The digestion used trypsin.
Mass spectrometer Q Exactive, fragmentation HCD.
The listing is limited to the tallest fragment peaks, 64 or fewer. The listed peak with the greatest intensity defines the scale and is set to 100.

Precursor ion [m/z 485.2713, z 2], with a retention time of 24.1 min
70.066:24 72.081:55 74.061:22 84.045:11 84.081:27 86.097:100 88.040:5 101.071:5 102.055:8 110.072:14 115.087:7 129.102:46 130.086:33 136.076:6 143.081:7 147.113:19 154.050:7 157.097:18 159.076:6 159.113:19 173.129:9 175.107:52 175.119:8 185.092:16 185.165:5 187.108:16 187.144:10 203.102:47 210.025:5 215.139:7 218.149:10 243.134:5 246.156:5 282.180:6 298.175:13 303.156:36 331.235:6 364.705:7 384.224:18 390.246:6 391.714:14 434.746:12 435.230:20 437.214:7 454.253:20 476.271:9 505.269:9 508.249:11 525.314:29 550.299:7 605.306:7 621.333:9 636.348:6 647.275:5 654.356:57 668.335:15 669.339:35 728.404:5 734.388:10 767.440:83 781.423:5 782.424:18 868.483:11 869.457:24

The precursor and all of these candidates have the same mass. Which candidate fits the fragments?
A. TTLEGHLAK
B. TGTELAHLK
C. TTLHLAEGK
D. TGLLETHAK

Which one? A, TTLEGHLAK.

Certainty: secure, 99%
Peak assignments: 147.113 y1; 218.149 y2; 331.235 y3; 525.314 y5; 654.356 y6; 767.440 y7; 384.224 y7++; 868.483 y8; 434.746 y8++; 203.102 b2; 129.102 y1-H2O; 130.086 y1-NH3; 636.348 y6-H2O; 185.092 b2-H2O; 298.175 b3-H2O; 734.388 b7-H2O; 74.061 a1; 175.107 a2; 476.271 prec-H2O++; 187.144 internal TL-CO; 215.139 internal TL; 243.134 internal LE; 437.214 internal LEGH; 84.045 imm(E-H2O); 84.081 imm(K-NH3); 86.097 imm(L/I); 102.055 imm(E); 110.072 imm(H)
Likely interfering peptide: VSIYDSKR (2+, m/z 484.26): 175.119 y1; 187.108 b2; 390.246 y3; 505.269 y4; 668.335 y5; 781.423 y6